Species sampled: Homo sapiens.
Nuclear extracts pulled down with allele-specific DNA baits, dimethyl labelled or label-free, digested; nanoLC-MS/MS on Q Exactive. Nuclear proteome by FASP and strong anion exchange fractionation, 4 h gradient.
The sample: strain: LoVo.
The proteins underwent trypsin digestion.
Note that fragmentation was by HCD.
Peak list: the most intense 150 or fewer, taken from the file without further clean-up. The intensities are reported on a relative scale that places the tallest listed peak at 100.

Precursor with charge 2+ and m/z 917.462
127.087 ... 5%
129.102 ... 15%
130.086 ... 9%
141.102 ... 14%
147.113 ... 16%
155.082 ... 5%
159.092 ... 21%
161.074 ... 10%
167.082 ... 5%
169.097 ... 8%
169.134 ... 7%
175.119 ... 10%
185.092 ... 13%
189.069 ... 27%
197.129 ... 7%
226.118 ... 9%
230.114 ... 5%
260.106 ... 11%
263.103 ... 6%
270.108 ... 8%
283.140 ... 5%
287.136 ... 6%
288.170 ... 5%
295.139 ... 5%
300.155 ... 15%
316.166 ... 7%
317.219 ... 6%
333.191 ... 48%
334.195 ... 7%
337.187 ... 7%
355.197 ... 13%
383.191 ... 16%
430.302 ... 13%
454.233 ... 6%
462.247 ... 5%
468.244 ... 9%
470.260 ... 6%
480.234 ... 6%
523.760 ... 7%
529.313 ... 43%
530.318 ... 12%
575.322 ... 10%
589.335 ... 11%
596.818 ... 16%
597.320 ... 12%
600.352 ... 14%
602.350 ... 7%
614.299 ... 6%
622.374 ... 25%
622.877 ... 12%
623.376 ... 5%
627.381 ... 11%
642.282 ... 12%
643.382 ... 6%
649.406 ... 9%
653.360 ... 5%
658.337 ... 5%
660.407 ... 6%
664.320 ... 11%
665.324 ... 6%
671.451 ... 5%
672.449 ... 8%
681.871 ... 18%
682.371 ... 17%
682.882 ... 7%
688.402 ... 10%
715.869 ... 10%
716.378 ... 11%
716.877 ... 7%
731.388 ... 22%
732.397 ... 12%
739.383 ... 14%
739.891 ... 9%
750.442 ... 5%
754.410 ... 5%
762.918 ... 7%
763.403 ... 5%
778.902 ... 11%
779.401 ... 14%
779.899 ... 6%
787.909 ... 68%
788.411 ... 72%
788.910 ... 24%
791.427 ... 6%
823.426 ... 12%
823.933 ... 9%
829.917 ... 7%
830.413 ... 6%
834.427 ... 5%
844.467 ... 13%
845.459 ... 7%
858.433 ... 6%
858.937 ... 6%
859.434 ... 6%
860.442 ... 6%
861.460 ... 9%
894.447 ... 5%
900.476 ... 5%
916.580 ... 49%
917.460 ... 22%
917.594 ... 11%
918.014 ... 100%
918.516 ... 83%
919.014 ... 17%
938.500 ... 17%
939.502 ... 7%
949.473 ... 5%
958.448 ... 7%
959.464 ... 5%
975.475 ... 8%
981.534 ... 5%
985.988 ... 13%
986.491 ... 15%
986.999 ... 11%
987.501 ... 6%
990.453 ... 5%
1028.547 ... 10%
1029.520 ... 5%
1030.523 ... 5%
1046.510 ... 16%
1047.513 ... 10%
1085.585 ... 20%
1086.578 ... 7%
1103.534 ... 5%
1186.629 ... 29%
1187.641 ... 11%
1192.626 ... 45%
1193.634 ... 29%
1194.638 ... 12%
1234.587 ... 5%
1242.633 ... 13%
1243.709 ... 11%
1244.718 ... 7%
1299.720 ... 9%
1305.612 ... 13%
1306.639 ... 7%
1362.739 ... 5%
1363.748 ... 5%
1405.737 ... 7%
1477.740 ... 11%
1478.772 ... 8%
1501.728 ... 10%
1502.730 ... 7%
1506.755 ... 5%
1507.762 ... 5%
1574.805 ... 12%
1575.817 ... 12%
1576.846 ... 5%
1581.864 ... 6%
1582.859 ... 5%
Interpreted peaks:
y1-H2O+: 129.102
y1-NH3+: 130.086
int(AP-CO): 141.102
y1+: 147.113
Imm-W: 159.092
a2+: 161.074
int(AP): 169.097
int(PV-CO): 169.134
b2+: 189.069
int(PV): 197.129
b3+: 260.106
int(PN[Deamidated]G): 270.108
y2-NH3+: 316.166
y2+: 333.191
y2+ iso1: 334.195
int(PN[Deamidated]GL): 383.191
int(LPNH): 462.247
y4+: 529.313
y4+ iso1: 530.318
y10++: 596.818
y10++ iso1: 597.320
y5+: 600.352
y11++: 653.360
int(PNHIMA): 664.320
int(PNHIMA) iso1: 665.324
y12++: 681.871
y12++ iso1: 682.371
y6+: 731.388
y6+ iso1: 732.397
y13++: 739.383
y14-NH3++: 779.401
y14-NH3++ iso1: 779.899
y14++: 787.909
y14++ iso1: 788.411
y14++ iso2: 788.910
y15++: 823.426
y15++ iso1: 823.933
y7+: 844.467
prec++: 917.460
y8+: 981.534
b10+: 990.453
b11+: 1103.534
y10+: 1192.626
y10+ iso1: 1193.634
y10+ iso2: 1194.638
b13+: 1305.612
y12+: 1362.739
y12+ iso1: 1363.748
b15+: 1501.728
b15+ iso1: 1502.730
y14+: 1574.805
y14+ iso1: 1575.817
Possible sequences:
* GMAPN[Deamidated]GLPNHIMAPVWK	high
PTMs: deamidation on N5
Chemical formula: C83H128N22O21S2
Calculated monoisotopic mass: 1832.9066 Da
Share of listed intensity explained: 45%
Backbone bonds with an ion: 13 of 16
Source protein: General transcription factor 3C polypeptide 2 (GTF3C2, Q8WUA4)
Neutral mass: 1832.909 Da